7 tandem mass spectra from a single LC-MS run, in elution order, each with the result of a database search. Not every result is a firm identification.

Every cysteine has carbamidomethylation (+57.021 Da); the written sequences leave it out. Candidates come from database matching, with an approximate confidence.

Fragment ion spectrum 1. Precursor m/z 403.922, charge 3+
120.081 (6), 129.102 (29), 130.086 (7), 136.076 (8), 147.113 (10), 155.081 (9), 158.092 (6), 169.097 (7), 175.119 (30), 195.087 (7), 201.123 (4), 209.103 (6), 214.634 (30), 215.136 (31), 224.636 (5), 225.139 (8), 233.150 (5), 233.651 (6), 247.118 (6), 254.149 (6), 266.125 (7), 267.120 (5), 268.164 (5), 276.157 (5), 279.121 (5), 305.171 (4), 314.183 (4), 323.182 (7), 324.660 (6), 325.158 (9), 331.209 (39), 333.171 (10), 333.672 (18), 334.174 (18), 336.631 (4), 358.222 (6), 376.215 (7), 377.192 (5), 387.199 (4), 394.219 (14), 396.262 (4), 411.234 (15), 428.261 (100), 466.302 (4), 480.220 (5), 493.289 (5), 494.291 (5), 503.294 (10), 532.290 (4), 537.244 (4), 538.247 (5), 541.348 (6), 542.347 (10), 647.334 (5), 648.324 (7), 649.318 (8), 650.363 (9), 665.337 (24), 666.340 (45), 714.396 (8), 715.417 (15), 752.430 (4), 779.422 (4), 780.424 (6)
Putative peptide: none found

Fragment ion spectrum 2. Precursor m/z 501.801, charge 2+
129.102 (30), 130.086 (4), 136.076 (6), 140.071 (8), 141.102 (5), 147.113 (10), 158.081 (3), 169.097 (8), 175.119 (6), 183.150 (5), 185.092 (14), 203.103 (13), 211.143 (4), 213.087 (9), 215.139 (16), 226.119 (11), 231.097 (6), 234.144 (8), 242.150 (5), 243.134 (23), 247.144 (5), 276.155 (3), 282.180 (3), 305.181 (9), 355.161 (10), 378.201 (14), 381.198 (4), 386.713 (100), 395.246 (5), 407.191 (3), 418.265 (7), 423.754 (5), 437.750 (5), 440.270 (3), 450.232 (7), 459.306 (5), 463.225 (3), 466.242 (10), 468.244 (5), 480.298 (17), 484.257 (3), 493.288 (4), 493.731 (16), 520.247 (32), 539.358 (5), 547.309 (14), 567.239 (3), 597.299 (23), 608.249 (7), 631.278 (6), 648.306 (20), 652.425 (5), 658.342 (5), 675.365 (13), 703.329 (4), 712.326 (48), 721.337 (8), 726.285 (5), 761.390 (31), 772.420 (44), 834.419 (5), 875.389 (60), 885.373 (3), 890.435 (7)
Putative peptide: [+43.0058]-LGHLVHRK - 0.35
Assigned peaks:
129.102 30 a1
130.086 4 y1-NH3
136.076 6 n/a
140.071 8 n/a
141.102 5 n/a
147.113 10 y1
158.081 3 n/a
169.097 8 n/a
175.119 6 n/a
183.150 5 n/a
185.092 14 n/a
203.103 13 n/a
211.143 4 n/a
213.087 9 n/a
215.139 16 n/a
226.119 11 n/a
231.097 6 n/a
234.144 8 n/a
242.150 5 n/a
243.134 23 n/a
247.144 5 n/a
276.155 3 n/a
282.180 3 n/a
305.181 9 n/a
355.161 10 n/a
378.201 14 n/a
381.198 4 n/a
386.713 100 n/a
395.246 5 y6++
407.191 3 n/a
418.265 7 n/a
423.754 5 y7++
437.750 5 n/a
440.270 3 y3
450.232 7 n/a
459.306 5 n/a
463.225 3 n/a
466.242 10 n/a
468.244 5 n/a
480.298 17 n/a
484.257 3 n/a
493.288 4 parent-NH3++
493.731 16 n/a
520.247 32 n/a
539.358 5 n/a
547.309 14 n/a
567.239 3 n/a
597.299 23 n/a
608.249 7 n/a
631.278 6 n/a
648.306 20 n/a
652.425 5 y5
658.342 5 n/a
675.365 13 n/a
703.329 4 n/a
712.326 48 n/a
721.337 8 n/a
726.285 5 n/a
761.390 31 n/a
772.420 44 n/a
834.419 5 n/a
875.389 60 n/a
885.373 3 n/a
890.435 7 n/a

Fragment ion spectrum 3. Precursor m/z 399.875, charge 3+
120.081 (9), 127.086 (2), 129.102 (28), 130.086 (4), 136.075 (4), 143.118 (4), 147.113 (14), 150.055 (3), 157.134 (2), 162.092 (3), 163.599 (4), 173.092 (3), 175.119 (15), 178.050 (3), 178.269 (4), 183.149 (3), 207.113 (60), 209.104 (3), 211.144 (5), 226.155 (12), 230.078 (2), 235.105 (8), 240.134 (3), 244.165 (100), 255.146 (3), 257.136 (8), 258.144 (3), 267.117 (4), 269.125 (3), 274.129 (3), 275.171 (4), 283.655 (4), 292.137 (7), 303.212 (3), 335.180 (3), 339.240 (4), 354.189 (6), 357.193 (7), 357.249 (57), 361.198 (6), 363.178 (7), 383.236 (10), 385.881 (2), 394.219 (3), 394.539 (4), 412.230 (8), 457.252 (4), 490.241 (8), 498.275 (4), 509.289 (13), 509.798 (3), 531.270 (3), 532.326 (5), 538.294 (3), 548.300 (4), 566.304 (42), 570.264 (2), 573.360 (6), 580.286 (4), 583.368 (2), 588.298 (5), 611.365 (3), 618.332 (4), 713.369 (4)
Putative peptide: no reliable match

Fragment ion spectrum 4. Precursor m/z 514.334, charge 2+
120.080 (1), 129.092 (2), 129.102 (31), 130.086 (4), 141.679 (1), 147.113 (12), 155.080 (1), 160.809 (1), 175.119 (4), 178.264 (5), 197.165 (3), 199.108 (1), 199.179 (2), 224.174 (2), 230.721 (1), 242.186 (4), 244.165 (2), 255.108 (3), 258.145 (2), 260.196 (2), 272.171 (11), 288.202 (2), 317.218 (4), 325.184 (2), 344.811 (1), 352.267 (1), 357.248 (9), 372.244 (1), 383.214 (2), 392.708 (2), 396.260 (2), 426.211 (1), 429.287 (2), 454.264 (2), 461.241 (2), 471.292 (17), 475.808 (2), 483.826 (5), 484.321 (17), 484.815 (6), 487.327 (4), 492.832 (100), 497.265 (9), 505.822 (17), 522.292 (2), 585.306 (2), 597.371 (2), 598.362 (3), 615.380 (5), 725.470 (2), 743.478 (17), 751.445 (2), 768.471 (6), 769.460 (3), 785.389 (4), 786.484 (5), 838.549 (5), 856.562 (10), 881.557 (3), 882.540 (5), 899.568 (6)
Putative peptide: K[+43.0058]IKQGLGLK - 0.50; or [+43.0058]-KIKQGLGLK - 0.35
The site of the modification is ambiguous.
Assigned peaks for the leading candidate:
120.080 1 n/a
129.092 2 n/a
129.102 31 y1-H2O
130.086 4 y1-NH3
141.679 1 n/a
147.113 12 y1
155.080 1 n/a
160.809 1 n/a
175.119 4 n/a
178.264 5 n/a
197.165 3 n/a
199.108 1 n/a
199.179 2 n/a
224.174 2 n/a
230.721 1 n/a
242.186 4 y2-H2O
244.165 2 y5++
255.108 3 n/a
258.145 2 n/a
260.196 2 y2
272.171 11 n/a
288.202 2 n/a
317.218 4 y3
325.184 2 n/a
344.811 1 n/a
352.267 1 n/a
357.248 9 n/a
372.244 1 y7++
383.214 2 n/a
392.708 2 n/a
396.260 2 b3-NH3
426.211 1 n/a
429.287 2 n/a
454.264 2 n/a
461.241 2 n/a
471.292 17 n/a
475.808 2 n/a
483.826 5 n/a
484.321 17 n/a
484.815 6 n/a
487.327 4 y5
492.832 100 n/a
497.265 9 n/a
505.822 17 parent-NH3++
522.292 2 n/a
585.306 2 n/a
597.371 2 n/a
598.362 3 b5
615.380 5 y6
725.470 2 n/a
743.478 17 y7
751.445 2 b7-NH3
768.471 6 b7
769.460 3 n/a
785.389 4 n/a
786.484 5 n/a
838.549 5 n/a
856.562 10 y8
881.557 3 b8
882.540 5 n/a
899.568 6 n/a

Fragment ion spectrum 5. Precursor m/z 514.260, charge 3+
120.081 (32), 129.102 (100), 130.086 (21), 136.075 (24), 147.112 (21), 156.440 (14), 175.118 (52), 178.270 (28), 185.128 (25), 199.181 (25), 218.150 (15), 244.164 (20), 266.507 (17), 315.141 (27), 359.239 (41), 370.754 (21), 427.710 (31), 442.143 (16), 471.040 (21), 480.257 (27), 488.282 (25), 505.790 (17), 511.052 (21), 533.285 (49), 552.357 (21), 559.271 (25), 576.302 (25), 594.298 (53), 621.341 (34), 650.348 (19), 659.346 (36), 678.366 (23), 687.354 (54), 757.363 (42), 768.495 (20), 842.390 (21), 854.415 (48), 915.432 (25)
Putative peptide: [+43.0058]-DRPFKPYNFSAR - 0.85
PTMs: carbamylation on the N-terminus
Explained intensity: 34%
Order taken from the database: D1-R2, P3-K5, F9-A11
Assigned peaks:
120.081 32 F immonium
129.102 100 n/a
130.086 21 n/a
136.075 24 Y immonium
147.112 21 n/a
156.440 14 n/a
175.118 52 y1
178.270 28 n/a
185.128 25 n/a
199.181 25 n/a
218.150 15 n/a
244.164 20 n/a
266.507 17 n/a
315.141 27 b2
359.239 41 n/a
370.754 21 n/a
427.710 31 y7++
442.143 16 n/a
471.040 21 n/a
480.257 27 y4
488.282 25 n/a
505.790 17 n/a
511.052 21 n/a
533.285 49 n/a
552.357 21 n/a
559.271 25 n/a
576.302 25 n/a
594.298 53 y5
621.341 34 n/a
650.348 19 n/a
659.346 36 n/a
678.366 23 n/a
687.354 54 b5
757.363 42 y6
768.495 20 n/a
842.390 21 n/a
854.415 48 y7
915.432 25 n/a

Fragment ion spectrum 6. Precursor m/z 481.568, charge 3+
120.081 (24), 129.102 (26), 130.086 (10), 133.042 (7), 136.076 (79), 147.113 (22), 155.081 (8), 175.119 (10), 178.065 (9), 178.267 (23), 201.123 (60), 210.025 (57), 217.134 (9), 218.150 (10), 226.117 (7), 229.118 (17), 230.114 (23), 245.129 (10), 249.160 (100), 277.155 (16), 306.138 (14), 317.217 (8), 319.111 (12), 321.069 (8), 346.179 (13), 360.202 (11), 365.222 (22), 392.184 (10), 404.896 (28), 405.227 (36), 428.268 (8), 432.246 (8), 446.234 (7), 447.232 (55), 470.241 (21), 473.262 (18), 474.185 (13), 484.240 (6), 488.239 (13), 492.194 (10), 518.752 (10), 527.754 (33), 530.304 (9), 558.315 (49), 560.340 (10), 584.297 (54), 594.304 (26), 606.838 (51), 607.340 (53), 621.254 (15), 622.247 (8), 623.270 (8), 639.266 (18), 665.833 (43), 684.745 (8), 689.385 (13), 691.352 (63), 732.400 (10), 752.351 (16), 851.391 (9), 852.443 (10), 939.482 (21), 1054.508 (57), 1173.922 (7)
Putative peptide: [+43.0058]-HSHSFLPFSGGAR - 0.35
Assigned peaks:
120.081 24 F immonium
129.102 26 n/a
130.086 10 n/a
133.042 7 n/a
136.076 79 n/a
147.113 22 n/a
155.081 8 n/a
175.119 10 y1
178.065 9 n/a
178.267 23 n/a
201.123 60 n/a
210.025 57 n/a
217.134 9 n/a
218.150 10 n/a
226.117 7 n/a
229.118 17 n/a
230.114 23 n/a
245.129 10 n/a
249.160 100 n/a
277.155 16 n/a
306.138 14 n/a
317.217 8 n/a
319.111 12 n/a
321.069 8 n/a
346.179 13 y7++
360.202 11 y4
365.222 22 n/a
392.184 10 n/a
404.896 28 n/a
405.227 36 n/a
428.268 8 n/a
432.246 8 n/a
446.234 7 n/a
447.232 55 y5
470.241 21 n/a
473.262 18 n/a
474.185 13 b4-H2O
484.240 6 n/a
488.239 13 n/a
492.194 10 b4
518.752 10 n/a
527.754 33 n/a
530.304 9 n/a
558.315 49 n/a
560.340 10 n/a
584.297 54 n/a
594.304 26 y6
606.838 51 n/a
607.340 53 n/a
621.254 15 b5-H2O
622.247 8 n/a
623.270 8 n/a
639.266 18 b5
665.833 43 n/a
684.745 8 n/a
689.385 13 n/a
691.352 63 y7
732.400 10 n/a
752.351 16 b6
851.391 9 n/a
852.443 10 n/a
939.482 21 n/a
1054.508 57 n/a
1173.922 7 n/a

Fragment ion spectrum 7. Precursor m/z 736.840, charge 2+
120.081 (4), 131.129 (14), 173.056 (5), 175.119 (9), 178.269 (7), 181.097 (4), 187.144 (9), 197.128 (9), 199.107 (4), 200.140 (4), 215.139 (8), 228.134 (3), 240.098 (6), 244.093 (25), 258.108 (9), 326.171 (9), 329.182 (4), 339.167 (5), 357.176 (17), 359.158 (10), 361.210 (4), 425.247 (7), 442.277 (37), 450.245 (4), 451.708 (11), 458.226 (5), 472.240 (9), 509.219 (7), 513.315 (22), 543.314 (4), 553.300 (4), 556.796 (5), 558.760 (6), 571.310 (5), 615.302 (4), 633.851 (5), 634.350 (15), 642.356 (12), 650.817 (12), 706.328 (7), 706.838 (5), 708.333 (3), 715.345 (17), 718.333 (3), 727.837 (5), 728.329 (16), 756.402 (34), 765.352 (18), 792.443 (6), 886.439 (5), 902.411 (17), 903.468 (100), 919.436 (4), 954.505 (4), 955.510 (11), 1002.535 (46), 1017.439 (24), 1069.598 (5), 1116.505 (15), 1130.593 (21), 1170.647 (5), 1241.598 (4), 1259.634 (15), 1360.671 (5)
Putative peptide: [+43.0058]-EALVDHGEEFAGR - 0.85
PTMs: carbamylation on the N-terminus
Explained intensity: 29%
Order taken from the database: F10-G12
Assigned peaks:
120.081 4 F immonium
131.129 14 n/a
173.056 5 b1
175.119 9 y1
178.269 7 n/a
181.097 4 n/a
187.144 9 n/a
197.128 9 n/a
199.107 4 n/a
200.140 4 n/a
215.139 8 n/a
228.134 3 n/a
240.098 6 n/a
244.093 25 b2
258.108 9 n/a
326.171 9 n/a
329.182 4 a3
339.167 5 b3-H2O
357.176 17 b3
359.158 10 n/a
361.210 4 n/a
425.247 7 n/a
442.277 37 n/a
450.245 4 y4
451.708 11 y8++
458.226 5 n/a
472.240 9 n/a
509.219 7 y9++
513.315 22 n/a
543.314 4 n/a
553.300 4 n/a
556.796 5 n/a
558.760 6 y10++
571.310 5 n/a
615.302 4 y11++
633.851 5 n/a
634.350 15 n/a
642.356 12 n/a
650.817 12 y12++
706.328 7 n/a
706.838 5 n/a
708.333 3 b6
715.345 17 n/a
718.333 3 n/a
727.837 5 parent-H2O++
728.329 16 parent-NH3++
756.402 34 n/a
765.352 18 b7
792.443 6 n/a
886.439 5 n/a
902.411 17 y8
903.468 100 n/a
919.436 4 n/a
954.505 4 n/a
955.510 11 n/a
1002.535 46 n/a
1017.439 24 y9
1069.598 5 n/a
1116.505 15 y10
1130.593 21 n/a
1170.647 5 n/a
1241.598 4 n/a
1259.634 15 n/a
1360.671 5 n/a

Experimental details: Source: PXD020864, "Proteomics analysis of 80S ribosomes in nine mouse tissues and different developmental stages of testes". Derived from Mus musculus. 80S monosomes isolated; proteins extracted in urea buffer, trypsin digested, desalted on tC18 Sep-Pak; nanoLC (Easy-nLC 1200, PepMap C18 trap and 25 cm analytical column) coupled to Orbitrap Fusion Lumos. Experimental condition: material: liver; time: adult; extract: 80S ribosome (monosome) proteins. Digest: trypsin. Acquired on Orbitrap Fusion Lumos with HCD.